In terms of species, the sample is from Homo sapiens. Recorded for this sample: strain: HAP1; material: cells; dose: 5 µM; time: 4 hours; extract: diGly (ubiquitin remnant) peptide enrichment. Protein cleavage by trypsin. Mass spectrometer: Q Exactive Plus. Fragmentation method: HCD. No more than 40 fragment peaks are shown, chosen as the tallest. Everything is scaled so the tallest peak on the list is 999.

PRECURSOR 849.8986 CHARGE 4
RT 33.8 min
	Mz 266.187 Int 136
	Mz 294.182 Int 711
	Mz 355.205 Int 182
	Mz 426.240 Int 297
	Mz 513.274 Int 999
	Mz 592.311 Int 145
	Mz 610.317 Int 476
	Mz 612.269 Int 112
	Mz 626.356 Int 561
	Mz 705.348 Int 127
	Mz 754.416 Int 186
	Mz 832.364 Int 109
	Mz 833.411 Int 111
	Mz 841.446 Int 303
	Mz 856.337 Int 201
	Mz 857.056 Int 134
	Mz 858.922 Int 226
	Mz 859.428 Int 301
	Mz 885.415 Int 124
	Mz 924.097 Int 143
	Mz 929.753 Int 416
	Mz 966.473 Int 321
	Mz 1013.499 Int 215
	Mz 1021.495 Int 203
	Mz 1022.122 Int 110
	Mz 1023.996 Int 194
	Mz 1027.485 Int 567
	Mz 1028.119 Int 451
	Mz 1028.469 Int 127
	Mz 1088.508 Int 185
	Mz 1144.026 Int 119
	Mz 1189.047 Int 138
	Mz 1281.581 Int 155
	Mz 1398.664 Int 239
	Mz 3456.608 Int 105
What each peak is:
m/z 355.205: y3
m/z 426.240: y4
m/z 513.274: y5
m/z 626.356: y6
m/z 754.416: y7
m/z 841.446: y8
m/z 1013.499: y10
m/z 1398.664: y15
m/z 858.922: y18++
m/z 966.473: y20++
m/z 1023.996: y21++
m/z 1088.508: y22++
m/z 1281.581: y26++
m/z 929.753: y28+++
m/z 1027.485: y31+++
m/z 610.317: b6
m/z 1021.495: b10
m/z 1028.469: b20++
m/z 1144.026: y23-H2O++
m/z 592.311: b6-H2O
m/z 294.182: int PPV
m/z 859.428: y18++ isotope
Top hit: TSQPPVPQGEAEEDSQGK[+4.0251]EGPSGSGDSQLSASSR[+6.0201]
Conf.: 0.99
Mods: a SILAC label on K18 and a heavy SILAC label on R34 | Bonds covered: 17 of 33 | Source protein: General transcription factor 3C polypeptide 1 (GTF3C1, Q12789) | Species: Homo sapiens | Observed mass: 3395.565 Da | Order not fixed by the main ion series: T1-Q3, P4-V6, P7-Q8, G9-E10, A11-E12, S15-Q16, G17-E19, P21-S24, G25-D26, S32-R34